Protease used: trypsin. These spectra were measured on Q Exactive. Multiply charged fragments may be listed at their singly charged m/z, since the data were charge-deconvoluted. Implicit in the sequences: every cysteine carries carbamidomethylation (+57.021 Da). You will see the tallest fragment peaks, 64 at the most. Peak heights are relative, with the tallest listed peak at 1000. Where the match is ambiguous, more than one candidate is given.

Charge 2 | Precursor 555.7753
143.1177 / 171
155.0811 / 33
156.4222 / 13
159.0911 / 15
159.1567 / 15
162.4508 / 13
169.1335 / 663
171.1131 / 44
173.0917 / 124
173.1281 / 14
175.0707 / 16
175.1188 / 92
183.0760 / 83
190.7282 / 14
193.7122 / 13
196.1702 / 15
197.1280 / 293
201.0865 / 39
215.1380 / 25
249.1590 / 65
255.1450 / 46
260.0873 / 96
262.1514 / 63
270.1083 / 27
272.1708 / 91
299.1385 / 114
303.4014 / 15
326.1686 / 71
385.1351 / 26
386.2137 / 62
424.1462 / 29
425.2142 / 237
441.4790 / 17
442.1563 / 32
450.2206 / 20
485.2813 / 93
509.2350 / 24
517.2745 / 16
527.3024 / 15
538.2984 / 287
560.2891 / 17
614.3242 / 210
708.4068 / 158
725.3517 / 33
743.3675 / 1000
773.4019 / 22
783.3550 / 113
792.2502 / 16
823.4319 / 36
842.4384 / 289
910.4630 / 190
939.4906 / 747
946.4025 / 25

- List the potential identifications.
  1) EASDGLIYSR (very strong)

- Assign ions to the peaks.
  {"538.2984": "y4", "425.2142": "y3", "910.4630": "y8", "708.4068": "y6", "173.0917": "a2", "260.0873": "internal SDG", "175.1188": "y1", "183.0760": "b2-H2O", "262.1514": "y2", "201.0865": "b2", "823.4319": "y7", "442.1563": "b5-H2O", "270.1083": "b3-H2O", "385.1351": "b4-H2O"}

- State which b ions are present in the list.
  b2.